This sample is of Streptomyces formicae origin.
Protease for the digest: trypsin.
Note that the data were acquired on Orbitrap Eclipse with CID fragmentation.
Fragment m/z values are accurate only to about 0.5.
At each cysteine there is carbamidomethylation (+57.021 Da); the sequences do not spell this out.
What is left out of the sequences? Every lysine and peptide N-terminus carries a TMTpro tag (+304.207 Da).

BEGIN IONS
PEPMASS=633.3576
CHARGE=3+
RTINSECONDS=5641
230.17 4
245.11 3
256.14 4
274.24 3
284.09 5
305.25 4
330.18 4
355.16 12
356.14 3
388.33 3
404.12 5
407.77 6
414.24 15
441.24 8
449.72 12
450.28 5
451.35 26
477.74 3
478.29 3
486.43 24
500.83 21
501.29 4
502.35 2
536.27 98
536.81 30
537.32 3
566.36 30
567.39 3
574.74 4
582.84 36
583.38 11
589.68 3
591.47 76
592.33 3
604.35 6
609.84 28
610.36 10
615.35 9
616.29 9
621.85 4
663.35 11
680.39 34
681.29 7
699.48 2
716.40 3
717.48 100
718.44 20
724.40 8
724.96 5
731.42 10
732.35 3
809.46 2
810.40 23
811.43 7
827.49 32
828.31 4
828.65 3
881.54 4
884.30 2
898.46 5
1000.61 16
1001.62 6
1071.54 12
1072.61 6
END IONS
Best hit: GELLPWAFNDK
Reliability: very high, 99%
Modified residues: only the fixed ones
Monoisotopic mass: 1897.0595 Da
Precursor error: -4.5 ppm
Bonds covered: 8 of 10
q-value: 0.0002
Protein: Penicillin amidase (KY5_3385c, A0A291QA90)
Neutral mass: 1897.051 Da
Peak identities:
b5^2+: 407.77
y4^2+: 414.24
y5^2+: 449.72
y1: 451.35
b6^2+: 500.83
b7^2+: 536.27
y2: 566.36
y2 iso1: 567.39
y7^2+: 591.47
b3: 604.35
b8^2+: 609.84
y3-17: 663.35
y3: 680.39
y3 iso1: 681.29
b4-18: 699.48
b4: 717.48
b4 iso1: 718.44
b10^2+: 724.40
y4-18: 809.46
y4-17: 810.40
y4-17 iso1: 811.43
y4: 827.49
y4 iso1: 828.31
y5-17: 881.54
y5: 898.46
b6: 1000.61
b6 iso1: 1001.62
b7: 1071.54
b7 iso1: 1072.61